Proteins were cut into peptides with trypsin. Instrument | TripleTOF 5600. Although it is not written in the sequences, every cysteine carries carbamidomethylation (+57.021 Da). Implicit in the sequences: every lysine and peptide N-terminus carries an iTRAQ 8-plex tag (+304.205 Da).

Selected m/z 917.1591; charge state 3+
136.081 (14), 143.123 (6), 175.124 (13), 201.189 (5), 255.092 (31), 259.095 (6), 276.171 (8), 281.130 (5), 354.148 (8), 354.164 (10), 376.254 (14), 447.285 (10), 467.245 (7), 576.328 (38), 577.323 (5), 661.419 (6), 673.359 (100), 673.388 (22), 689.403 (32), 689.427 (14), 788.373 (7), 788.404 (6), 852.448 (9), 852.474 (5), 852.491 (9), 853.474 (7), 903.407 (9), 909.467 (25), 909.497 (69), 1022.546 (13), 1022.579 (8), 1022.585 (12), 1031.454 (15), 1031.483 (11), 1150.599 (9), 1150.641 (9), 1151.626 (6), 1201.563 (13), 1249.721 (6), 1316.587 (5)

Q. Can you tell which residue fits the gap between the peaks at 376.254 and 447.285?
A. The gap amounts to 71.031; the matching residue is alanine (A) at residue mass 71.037.

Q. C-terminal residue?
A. It is arginine (R).

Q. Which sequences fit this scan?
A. AAELYGLQVLADGIQDDPSNVTR (high)

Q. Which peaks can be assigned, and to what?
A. 276.17: y2 | 376.25: b1 | 447.29: b2 | 576.33: b3 | 661.42: a4 | 673.36: y6 | 689.40: b4 | 788.40: y7 | 852.47: b5 | 903.41: y8 | 909.50: b6 | 1022.59: b7 | 1031.48: y9 | 1150.64: b8 | 1201.56: y11 | 1249.72: b9 | 1316.59: y12

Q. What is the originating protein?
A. Arogenate dehydratase (Ahy_B08g093950, A0A444Y7L1), residues 284 to 306 (shared; other genes: 1).

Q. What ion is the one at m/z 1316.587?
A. It is y12 at m/z 1316.587: the last 12 residues (DGIQDDPSNVTR), charge 1+.

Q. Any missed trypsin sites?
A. It has none.